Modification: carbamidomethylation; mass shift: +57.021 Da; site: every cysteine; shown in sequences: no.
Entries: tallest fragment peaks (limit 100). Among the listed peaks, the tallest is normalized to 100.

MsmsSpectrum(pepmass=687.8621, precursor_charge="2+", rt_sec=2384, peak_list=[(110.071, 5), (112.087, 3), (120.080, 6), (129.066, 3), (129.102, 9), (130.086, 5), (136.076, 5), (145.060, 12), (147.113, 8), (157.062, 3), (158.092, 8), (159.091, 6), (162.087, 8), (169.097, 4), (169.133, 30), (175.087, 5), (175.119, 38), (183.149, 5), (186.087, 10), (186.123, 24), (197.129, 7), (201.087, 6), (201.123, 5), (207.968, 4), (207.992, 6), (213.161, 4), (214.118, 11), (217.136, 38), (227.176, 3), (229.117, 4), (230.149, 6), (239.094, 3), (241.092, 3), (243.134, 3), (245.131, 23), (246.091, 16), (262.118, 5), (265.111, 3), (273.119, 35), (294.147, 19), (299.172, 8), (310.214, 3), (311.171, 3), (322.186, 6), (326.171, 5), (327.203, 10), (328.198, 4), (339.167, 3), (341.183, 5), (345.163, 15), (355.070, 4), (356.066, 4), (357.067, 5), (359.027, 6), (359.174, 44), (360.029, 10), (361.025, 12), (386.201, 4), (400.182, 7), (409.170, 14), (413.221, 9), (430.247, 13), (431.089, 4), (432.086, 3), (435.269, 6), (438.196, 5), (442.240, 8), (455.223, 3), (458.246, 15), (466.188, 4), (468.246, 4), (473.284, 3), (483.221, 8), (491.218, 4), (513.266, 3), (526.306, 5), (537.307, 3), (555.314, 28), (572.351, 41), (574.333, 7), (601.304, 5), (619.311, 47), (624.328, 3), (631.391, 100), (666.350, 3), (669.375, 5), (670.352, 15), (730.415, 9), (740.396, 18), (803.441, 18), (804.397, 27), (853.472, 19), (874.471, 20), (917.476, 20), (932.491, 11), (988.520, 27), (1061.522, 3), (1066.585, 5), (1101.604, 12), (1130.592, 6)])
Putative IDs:
1. IMNVLGQPIDM[Oxidation]K	very strong
Molecular formula: C59H103N15O18S2
Backbone bonds with an ion: 9 of 11
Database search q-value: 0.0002
Observed mass: 1373.710 Da
Order not shown by the fragments: I1-M2, G6-Q7
Explained peaks:
129.102  y(1)-H2O
130.086  y(1)-NH3
147.113  y(1)
217.136  a(2)
230.149  y(2)-CH4SO
245.131  b(2)
294.147  y(2)
299.172  internal LGQ
326.171  internal PID
327.203  internal NVL
359.174  b(3)
409.170  y(3)
430.247  a(4)
458.246  b(4)
555.314  y(5)-CH4SO
601.304  y(5)-H2O
619.311  y(5)
740.396  y(7)-CH4SO
804.397  y(7)
853.472  b(8)
917.476  y(8)
1066.585  y(10)-CH4SO
1130.592  y(10)

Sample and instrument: The digestion used trypsin. Tandem mass spectra were obtained on Q Exactive by means of HCD fragmentation.